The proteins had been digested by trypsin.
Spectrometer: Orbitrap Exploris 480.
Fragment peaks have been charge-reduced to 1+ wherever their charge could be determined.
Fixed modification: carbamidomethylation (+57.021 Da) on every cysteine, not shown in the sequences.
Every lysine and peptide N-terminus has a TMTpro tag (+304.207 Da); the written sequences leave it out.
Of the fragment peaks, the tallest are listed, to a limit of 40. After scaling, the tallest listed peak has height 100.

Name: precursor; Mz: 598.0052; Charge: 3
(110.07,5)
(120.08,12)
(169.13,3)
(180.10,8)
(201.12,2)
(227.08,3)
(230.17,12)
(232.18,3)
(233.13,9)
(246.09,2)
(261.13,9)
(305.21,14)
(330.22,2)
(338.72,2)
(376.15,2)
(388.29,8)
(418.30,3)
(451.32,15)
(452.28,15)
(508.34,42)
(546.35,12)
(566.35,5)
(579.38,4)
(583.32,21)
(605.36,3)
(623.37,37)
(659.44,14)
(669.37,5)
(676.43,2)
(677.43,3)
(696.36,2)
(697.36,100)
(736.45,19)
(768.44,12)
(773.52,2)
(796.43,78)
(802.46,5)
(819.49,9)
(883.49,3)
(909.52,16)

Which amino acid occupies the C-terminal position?
Lysine (K)

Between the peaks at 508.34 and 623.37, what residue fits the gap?
That is a gap of 115.03, so it matches aspartate (D) (residue mass 115.03).

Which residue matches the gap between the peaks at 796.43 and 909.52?
The gap equals 113.09 and corresponds to leucine or isoleucine (L/I), which has a residue mass of 113.08.

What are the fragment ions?
y1 +K at 451.32, y2 +G at 508.34, y3 +D at 623.37, y4 +L at 736.45, y5 +M(ox) at 883.49, b1 +F at 452.28, b2 +M at 583.32, b3 +N at 697.36, b4 +V at 796.43, b5 +L at 909.52, y3-H2O at 605.36, y5-CH4SO at 819.49, a3 at 669.37, a4 at 768.44, LM(ox)-CO internal at 233.13, MN internal at 246.09, LM(ox) internal at 261.13, M(ox)LD internal at 376.15, imm. F at 120.08, intact tag at 305.21

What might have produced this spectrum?
FMNVLM(ox)LDGK
Confidence: 99%

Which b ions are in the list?
b1, b2, b3, b4 and b5.